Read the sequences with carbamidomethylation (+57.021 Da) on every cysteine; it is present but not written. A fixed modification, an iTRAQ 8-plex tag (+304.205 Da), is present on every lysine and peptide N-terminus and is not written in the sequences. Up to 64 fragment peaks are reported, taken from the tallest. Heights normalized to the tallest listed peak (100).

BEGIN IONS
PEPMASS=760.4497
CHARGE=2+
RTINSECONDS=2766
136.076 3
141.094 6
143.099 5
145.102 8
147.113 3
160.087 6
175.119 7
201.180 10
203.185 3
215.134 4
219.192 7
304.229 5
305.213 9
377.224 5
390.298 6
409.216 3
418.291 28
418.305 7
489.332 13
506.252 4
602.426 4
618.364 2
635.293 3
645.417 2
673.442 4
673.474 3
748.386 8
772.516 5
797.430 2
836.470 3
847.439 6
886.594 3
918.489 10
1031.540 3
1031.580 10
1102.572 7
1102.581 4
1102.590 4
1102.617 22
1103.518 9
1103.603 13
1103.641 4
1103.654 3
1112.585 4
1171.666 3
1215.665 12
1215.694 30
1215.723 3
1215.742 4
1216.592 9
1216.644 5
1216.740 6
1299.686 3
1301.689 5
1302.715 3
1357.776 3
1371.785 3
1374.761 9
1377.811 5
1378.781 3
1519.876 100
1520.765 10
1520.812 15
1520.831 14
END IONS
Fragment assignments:
175.119 y1 +R
506.252 y4 +ETT
635.293 y5 +E
748.386 y6 +L
847.439 y7 +V
918.489 y8 +A
1031.580 y9 +I
1102.617 y10 +A
418.291 b1 +I
489.332 b2 +A
602.426 b3 +I
673.442 b4 +A
772.516 b5 +V
390.298 a1
305.213 cleaved tag
Leading candidate: IAIAVLEETTR, very strong
Modified residues: only the fixed ones
Precursor mass error: -5.0 ppm
Bond coverage: 8 of 10
From protein: E3 SUMO-protein ligase RanBP2 (Ranbp2, Q9ERU9)
Position in protein: 2304-2314
Species: Mus musculus
Order not fixed by the main ion series: E8-T10

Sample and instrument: The material is from Mus musculus. Sample conditions: material: cultured fibroblast cells; time: 24 h treatment; medium: DMEM with 10% fetal bovine serum; mixed in run: normal NIH-3T3 and Ras-transformed NIH-3T3 cells treated with vehicle (DMSO), geldanamycin, PU-H71 or pochoxime A. The digesting enzyme was trypsin. Acquisition was done on TripleTOF 5600.